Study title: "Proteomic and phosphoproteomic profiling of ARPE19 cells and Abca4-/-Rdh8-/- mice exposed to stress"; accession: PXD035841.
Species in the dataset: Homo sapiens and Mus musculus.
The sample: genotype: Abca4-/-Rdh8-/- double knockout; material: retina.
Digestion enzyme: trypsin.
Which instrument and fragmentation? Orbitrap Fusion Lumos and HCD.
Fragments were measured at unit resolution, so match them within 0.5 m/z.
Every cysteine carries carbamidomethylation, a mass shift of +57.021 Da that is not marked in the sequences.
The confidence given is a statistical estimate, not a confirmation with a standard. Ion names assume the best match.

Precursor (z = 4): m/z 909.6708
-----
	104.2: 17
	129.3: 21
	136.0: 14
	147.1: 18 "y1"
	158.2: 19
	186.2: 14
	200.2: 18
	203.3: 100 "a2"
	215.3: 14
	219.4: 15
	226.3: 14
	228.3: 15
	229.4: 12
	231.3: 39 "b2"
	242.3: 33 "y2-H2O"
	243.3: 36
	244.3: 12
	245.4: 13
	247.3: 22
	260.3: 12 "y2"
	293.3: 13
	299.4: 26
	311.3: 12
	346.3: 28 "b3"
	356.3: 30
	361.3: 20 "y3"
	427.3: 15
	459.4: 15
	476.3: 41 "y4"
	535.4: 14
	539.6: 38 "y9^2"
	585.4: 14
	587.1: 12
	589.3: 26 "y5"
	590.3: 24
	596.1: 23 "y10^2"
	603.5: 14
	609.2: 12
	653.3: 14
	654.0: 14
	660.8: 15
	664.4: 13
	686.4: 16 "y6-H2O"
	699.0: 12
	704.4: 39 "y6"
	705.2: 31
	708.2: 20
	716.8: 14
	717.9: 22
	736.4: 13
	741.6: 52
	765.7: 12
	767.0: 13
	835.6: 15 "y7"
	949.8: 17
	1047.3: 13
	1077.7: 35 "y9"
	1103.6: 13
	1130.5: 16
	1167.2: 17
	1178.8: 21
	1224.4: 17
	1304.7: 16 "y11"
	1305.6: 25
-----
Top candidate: MVDEDQDEEEEKDSILGQLQNLQNMDLDTIK
Reliability: 60%
Other contenders: MVDEDQEEEEDKDSILGQIQNLQNMDLDTIK, 35%
The fragments do not clearly separate these candidates.